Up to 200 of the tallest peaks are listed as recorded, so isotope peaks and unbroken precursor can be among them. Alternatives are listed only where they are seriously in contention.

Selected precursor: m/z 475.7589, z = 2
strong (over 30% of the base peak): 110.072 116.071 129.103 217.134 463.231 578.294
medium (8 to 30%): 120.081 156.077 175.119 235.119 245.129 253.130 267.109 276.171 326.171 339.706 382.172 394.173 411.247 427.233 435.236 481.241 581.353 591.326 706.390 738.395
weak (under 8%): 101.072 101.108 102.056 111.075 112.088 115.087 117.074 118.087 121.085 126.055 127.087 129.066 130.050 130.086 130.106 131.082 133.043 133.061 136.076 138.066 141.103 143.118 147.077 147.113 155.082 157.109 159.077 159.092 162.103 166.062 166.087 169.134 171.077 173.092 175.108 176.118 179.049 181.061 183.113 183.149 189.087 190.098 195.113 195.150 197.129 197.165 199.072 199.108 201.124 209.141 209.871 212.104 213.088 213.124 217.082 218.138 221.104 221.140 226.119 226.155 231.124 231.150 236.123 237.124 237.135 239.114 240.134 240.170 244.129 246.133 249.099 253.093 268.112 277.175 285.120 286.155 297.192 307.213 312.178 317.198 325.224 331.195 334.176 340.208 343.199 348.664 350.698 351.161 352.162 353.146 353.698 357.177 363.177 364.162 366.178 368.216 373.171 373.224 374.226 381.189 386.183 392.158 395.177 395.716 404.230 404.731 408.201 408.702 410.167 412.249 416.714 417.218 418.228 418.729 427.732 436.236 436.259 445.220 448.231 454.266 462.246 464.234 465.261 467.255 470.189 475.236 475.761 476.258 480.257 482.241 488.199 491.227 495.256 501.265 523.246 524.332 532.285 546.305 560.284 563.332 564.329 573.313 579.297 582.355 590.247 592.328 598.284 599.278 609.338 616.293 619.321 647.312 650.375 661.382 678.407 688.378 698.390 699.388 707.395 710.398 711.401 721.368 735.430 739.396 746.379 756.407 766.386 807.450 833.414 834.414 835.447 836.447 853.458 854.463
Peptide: PFKPVEHP
Posterior probability: 0.99
PTMs: none | Chemical formula: C46H67N11O11 | Error: +1.2 ppm | Share of listed intensity explained: 50% | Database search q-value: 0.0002 | Order taken from the database: none
Explained peaks: y1 = 116.071; y2 = 253.130; y3 = 382.172; y4 = 481.241; y5 = 578.294; y6 = 706.390; y6^2 = 353.698; y7 = 853.458; y7^2 = 427.233; b2 = 245.129; b3 = 373.224; b6 = 698.390; b7 = 835.447; b7^2 = 418.228; y2-H2O = 235.119; y3-H2O = 364.162; y4-H2O = 463.231; y5-H2O = 560.284; y6-H2O = 688.378; b5-H2O^2 = 276.171; a2 = 217.134; a7 = 807.450; precursor^2 = 475.761; int. PV-CO = 169.134; int. PV = 197.129; int. KP = 226.155; int. EH-CO = 239.114; int. EH-H2O = 249.099; int. EH = 267.109; int. KPV = 325.224; int. PVE = 326.171; int. VEH = 366.178; int. KPVE = 454.266; Imm-K = 101.108; Imm-E = 102.056; Imm-H = 110.072; Imm-F = 120.081; Imm-H iso1 = 111.075; y1 iso1 = 117.074; Imm-F iso1 = 121.085; a2 iso1 = 218.138; y2-H2O iso1 = 236.123; b2 iso1 = 246.133; int. EH iso1 = 268.112; b3 iso1 = 374.226; b7^2 iso1 = 418.729; y7^2 iso1 = 427.732; y4-H2O iso1 = 464.234; precursor^2 iso1 = 476.258; y4 iso1 = 482.241; y5 iso1 = 579.297; b6 iso1 = 699.388; y6 iso1 = 707.395; b7 iso1 = 836.447; y7 iso1 = 854.463

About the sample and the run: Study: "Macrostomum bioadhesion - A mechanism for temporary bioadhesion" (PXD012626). The analysed material came from Macrostomum lignano. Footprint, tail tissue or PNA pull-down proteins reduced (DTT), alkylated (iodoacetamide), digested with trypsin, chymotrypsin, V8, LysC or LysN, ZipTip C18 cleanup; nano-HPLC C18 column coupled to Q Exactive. The sample: strain: DV1; material: tail tissue; extract: deglycosylated. Enzymatic digestion was performed using Lys-N. Acquisition details: instrument Q Exactive, fragmentation HCD.